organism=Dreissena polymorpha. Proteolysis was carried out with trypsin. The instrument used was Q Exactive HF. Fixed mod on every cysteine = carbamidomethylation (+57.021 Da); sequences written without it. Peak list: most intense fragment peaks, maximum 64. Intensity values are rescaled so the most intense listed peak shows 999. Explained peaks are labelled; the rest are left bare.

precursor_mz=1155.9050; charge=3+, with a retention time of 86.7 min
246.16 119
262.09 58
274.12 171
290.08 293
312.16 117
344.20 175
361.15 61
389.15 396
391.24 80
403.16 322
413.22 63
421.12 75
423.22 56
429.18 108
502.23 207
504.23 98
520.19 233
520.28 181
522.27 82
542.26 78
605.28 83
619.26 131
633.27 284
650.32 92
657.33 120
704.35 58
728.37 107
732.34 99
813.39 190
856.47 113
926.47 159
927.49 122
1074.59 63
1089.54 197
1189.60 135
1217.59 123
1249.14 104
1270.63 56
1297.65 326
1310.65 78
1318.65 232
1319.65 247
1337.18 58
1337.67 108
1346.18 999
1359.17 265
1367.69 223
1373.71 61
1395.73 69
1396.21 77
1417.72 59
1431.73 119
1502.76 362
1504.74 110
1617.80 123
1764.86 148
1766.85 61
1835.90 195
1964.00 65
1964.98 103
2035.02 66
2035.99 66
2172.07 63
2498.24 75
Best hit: no reliable match
Neutral mass: 3464.693 Da